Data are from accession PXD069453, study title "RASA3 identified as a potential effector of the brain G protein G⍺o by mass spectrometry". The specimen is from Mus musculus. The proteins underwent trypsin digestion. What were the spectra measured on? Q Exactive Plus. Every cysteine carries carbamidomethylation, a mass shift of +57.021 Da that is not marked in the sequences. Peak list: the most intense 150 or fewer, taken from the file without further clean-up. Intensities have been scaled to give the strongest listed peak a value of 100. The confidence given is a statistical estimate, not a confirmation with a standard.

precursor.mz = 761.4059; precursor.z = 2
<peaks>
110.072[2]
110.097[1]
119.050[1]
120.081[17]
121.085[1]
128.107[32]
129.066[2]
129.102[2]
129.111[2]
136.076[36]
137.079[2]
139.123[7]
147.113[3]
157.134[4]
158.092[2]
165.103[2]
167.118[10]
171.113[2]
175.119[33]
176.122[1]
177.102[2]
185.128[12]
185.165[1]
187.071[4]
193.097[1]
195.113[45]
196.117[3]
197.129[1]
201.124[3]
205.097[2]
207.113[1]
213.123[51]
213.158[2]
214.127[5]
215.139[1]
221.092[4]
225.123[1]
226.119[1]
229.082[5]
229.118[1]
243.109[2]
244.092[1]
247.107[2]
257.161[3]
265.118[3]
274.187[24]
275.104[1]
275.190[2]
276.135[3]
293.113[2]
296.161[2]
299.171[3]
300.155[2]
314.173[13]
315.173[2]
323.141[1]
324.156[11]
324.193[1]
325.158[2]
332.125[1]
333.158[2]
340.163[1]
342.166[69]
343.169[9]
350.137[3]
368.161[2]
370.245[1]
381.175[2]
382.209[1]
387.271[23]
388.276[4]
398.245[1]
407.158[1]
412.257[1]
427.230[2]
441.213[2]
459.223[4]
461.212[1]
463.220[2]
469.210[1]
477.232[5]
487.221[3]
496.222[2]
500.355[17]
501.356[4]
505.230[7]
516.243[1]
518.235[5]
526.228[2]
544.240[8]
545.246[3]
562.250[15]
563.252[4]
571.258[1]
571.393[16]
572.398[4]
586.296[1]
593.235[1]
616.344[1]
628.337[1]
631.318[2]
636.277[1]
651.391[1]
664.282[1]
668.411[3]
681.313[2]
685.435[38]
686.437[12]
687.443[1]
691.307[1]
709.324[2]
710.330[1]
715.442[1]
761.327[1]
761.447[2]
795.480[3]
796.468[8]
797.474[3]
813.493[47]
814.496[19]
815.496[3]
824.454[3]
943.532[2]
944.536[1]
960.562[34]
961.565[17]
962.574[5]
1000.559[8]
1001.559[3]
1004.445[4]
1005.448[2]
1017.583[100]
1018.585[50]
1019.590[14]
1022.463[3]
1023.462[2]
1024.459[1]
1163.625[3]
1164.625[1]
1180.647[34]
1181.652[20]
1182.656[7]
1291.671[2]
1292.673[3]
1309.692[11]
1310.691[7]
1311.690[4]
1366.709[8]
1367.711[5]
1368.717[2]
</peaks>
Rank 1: [Acetyl]-LGEYGFQNAILVR
Match confidence: 0.45
Could also be: [Acetyl]-LGEYGFQNALIVR (0.45)
Observed mass: 1520.797 Da
Fragment matches for the leading candidate: y1 +R 175.119, y2 +V 274.187, y3 +L 387.271, y4 +I 500.355, y5 +A 571.393, y6 +N 685.435, y7 +Q 813.493, y8 +F 960.562, y9 +G 1017.583, y10 +Y 1180.647, y11 +E 1309.692, y12 +G 1366.709, b2 +[Acetyl]-LG 213.123, b3 +E 342.166, b4 +Y 505.230, b5 +G 562.250, b6 +F 709.324, b9 +QNA 1022.463, y1-NH3 158.092, y2-NH3 257.161, y3-NH3 370.245, y6-NH3 668.411, y7-NH3 796.468, y8-NH3 943.532, y9-NH3 1000.559, y10-NH3 1163.625, y11-H2O 1291.671, y11-NH3 1292.673, b2-H2O 195.113, b3-H2O 324.156, b4-H2O 487.221, b5-H2O 544.240, b6-H2O 691.307, b9-H2O 1004.445, a1 128.107, a2 185.128, a3 314.173, a4 477.232, GF-CO internal 177.102, LV-CO internal 185.165, GE internal 187.071, YG-CO internal 193.097, GF internal 205.097, LV internal 213.158, YG internal 221.092, QN internal 243.109, EY-CO internal 265.118, EY-H2O internal 275.104, FQ internal 276.135, EY internal 293.113, NAI internal 299.171, GEY-H2O internal 332.125, GFQ internal 333.158, GEY internal 350.137, YGF internal 368.161, GEYG internal 407.158, NAIL internal 412.257, QNAI internal 427.230, FQNA internal 461.212, YGFQ internal 496.222, immonium F 120.081, immonium Y 136.076, immonium F M+1 121.085, a1 M+1 129.111, immonium Y M+1 137.079, y1 M+1 176.122, b2-H2O M+1 196.117, b2 M+1 214.127, y2 M+1 275.190, a3 M+1 315.173, b3-H2O M+1 325.158, b3 M+1 343.169, y3 M+1 388.276, y4 M+1 501.356, b5-H2O M+1 545.246, b5 M+1 563.252, y5 M+1 572.398, y6 M+1 686.437, y6 M+2 687.443, b6 M+1 710.330, y7-NH3 M+1 797.474, y7 M+1 814.496, y7 M+2 815.496, y8-NH3 M+1 944.536, y8 M+1 961.565, y8 M+2 962.574, y9-NH3 M+1 1001.559, b9-H2O M+1 1005.448, y9 M+1 1018.585, y9 M+2 1019.590, b9 M+1 1023.462, b9 M+2 1024.459, y10-NH3 M+1 1164.625, y10 M+1 1181.652, y10 M+2 1182.656, y11 M+1 1310.691, y11 M+2 1311.690, y12 M+1 1367.711, y12 M+2 1368.717